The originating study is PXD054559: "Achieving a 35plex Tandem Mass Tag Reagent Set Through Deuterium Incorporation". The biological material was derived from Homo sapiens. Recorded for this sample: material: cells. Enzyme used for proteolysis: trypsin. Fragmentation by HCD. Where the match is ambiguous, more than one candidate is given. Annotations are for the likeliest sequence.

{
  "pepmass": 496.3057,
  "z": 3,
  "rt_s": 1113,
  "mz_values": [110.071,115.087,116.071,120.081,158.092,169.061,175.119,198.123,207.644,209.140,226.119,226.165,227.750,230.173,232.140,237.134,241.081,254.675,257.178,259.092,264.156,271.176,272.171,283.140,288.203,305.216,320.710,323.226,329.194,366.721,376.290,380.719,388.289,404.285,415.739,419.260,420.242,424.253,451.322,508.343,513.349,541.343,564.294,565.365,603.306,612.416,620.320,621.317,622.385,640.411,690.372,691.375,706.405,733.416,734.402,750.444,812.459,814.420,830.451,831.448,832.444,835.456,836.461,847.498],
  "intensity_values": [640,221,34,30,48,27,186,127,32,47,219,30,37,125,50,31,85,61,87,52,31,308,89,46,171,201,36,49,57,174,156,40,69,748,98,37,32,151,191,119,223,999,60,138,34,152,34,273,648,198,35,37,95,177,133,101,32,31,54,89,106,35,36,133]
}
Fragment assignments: y1 +K(+304.21) 451.322; y1++ 226.165; y2 +G 508.343; y2++ 254.675; y3 +G 565.365; y4 +G 622.385; y5 +Q 750.444; y6 +P 847.498; y6++ 424.253; b1 +(+304.21)-V 404.285; b2 +H 541.343; b2++ 271.176; b3 +V 640.411; b3++ 320.710; y5-NH3 733.416; y6-NH3++ 415.739; a1 376.290; a2 513.349; a3 612.416; internal PQ-CO 198.123; internal HV-CO 209.140; internal PQ 226.119; internal HV 237.134; internal PQG 283.140; imm H 110.071; cleaved tag 305.216
Sequences that fit:
1. (+304.21)-VHVPQGGGK(+304.21) | 0.99
Precursor mass error: +2.7 ppm
Explained intensity: 68%
Cleavages seen: 8 of 8
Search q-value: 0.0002
Species: Homo sapiens